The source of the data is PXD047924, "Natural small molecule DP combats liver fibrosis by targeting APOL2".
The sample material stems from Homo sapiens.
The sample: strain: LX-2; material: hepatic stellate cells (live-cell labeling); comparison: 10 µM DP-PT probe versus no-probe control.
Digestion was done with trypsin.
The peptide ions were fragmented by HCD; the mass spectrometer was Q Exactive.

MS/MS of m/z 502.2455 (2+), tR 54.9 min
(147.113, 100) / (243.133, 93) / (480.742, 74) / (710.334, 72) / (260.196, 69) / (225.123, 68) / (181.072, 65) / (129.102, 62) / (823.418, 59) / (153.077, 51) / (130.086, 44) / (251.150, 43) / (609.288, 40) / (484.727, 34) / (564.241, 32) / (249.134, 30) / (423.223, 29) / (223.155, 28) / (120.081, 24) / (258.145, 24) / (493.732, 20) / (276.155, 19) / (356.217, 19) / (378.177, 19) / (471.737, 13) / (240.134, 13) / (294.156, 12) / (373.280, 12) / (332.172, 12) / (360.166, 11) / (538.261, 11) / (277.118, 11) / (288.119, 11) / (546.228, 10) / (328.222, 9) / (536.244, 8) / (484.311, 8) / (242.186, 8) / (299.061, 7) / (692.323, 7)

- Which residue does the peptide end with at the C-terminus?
  Lysine, i.e. K.

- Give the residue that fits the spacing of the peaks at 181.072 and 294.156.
  Measured gap 113.084 versus residue mass 113.084: a match to leucine or isoleucine (L/I).

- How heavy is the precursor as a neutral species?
  Taking the proton mass 1.00728 off the m/z and then multiplying by 2 gives 1002.476 Da.

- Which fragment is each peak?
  {"120.08": "imm F", "129.10": "y1-H2O", "130.09": "y1-NH3", "147.11": "y1", "153.08": "a1", "181.07": "b1", "258.15": "y2-H2O", "276.16": "y2", "277.12": "internal EF", "288.12": "internal TGE", "294.16": "b2", "423.22": "y3", "493.73": "p-NH3²⁺", "609.29": "y5", "692.32": "y6-H2O", "710.33": "y6", "823.42": "y7"}

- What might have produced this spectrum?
  [Carbamyl]-HLTGEFEK
Assignment confidence: 0.90